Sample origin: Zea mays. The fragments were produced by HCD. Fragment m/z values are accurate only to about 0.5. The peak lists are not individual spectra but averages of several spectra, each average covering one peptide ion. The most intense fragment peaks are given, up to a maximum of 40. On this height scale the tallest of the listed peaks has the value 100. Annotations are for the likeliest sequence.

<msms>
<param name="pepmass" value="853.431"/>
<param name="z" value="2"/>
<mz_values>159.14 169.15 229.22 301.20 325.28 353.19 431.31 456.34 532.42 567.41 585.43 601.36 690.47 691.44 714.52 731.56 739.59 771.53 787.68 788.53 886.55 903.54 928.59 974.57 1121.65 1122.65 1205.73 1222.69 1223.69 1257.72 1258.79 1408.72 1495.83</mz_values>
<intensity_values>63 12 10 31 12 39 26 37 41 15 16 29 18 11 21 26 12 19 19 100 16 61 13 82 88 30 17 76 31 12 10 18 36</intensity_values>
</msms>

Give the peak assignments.
y4+ 431.31
y5+ +T 532.42
y8+ +AGA 731.56
y9+ +G 788.53
y10+ +D 903.54
y11+ +A 974.57
y12+ +F 1121.65
y13+ +T 1222.69
y14+ +W 1408.72
y15+ +S 1495.83
b5+ 585.43
y3-NH3+ 301.20
y9-NH3+ 771.53
y10-NH3+ 886.55
y13-NH3+ 1205.73
y15-H2O++ 739.59
b5-H2O+ 567.41
b13-H2O+ 1257.72
a4+ 456.34
b6-H2O+ or y8-NH3+ 714.52
immonium W 159.14
y12+ isotope 1122.65
y13+ isotope 1223.69
b13-H2O+ isotope 1258.79

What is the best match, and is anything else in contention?
IPSWTFADGAGATLNGK (prob. 99%)

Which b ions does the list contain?
b5.

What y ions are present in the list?
y4, y5, y8, y9, y10, y11, y12, y13, y14 and y15.

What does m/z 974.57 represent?
m/z 974.57 is identified as y11+, representing the last 11 residues (ADGAGATLNGK), charge 1+.